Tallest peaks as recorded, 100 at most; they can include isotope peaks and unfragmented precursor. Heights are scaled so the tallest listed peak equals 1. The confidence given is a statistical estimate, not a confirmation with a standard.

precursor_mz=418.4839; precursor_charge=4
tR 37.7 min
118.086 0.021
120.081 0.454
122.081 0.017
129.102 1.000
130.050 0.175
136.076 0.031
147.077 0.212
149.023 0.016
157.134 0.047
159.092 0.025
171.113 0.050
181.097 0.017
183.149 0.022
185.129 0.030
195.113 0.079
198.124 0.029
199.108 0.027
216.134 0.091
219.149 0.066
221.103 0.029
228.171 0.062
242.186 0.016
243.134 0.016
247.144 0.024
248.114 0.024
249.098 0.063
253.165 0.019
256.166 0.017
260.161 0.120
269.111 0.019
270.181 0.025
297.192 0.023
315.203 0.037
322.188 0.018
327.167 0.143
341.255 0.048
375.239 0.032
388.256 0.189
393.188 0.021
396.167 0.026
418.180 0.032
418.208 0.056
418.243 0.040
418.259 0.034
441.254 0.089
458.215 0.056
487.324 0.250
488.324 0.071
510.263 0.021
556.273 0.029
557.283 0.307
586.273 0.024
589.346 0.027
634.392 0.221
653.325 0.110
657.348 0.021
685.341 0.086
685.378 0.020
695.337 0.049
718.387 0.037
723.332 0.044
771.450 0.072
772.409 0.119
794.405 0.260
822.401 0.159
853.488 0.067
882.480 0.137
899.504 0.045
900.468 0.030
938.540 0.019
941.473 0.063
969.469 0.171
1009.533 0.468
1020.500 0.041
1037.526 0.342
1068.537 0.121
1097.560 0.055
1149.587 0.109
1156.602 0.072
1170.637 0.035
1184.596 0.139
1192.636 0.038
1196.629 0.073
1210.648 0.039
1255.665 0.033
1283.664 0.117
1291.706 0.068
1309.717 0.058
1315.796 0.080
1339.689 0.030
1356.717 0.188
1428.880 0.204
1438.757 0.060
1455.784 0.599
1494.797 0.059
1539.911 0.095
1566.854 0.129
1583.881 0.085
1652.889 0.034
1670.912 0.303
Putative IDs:
* SKVWRDQHFVKIQ, 0.99
Mass error: +0.7 ppm
Intensity explained: 57%
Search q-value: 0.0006
Protein's organism: Homo sapiens
Neutral mass: 1669.906 Da
Order taken from the database: R5-D6
Fragment assignments:
ion	m/z
imm. F	120.08
y1-17	130.05
y1	147.08
imm. W	159.09
b2-18	198.12
b2-17	199.11
b2	216.13
FV-28 internal	219.15
KV internal	228.17
KI internal	242.19
y2-17	243.13
FV internal	247.14
y2	260.16
b3-18	297.19
b3	315.20
VKI internal	341.26
FVK internal	375.24
y3	388.26
WRD internal	458.22
y4	487.32
FVKI internal	488.32
b8-18(2+)	510.26
VWRD internal	557.28
WRDQ internal	586.27
y5	634.39
y6	771.45
b6	772.41
y7-17	882.48
y7	899.50
b7	900.47
a8	1009.53
b8-17	1020.50
b8	1037.53
a9	1156.60
y9	1170.64
b9	1184.60
a10	1255.67
b10	1283.66
y10-17	1339.69
y10	1356.72
y11-17	1438.76
y11	1455.78
y12-17	1566.85
y12	1583.88
precursor	1670.91

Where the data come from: Organisms in this study: Homo sapiens and Human immunodeficiency virus 1. The samples were not digested with a protease. The measurements were made on Q Exactive HF.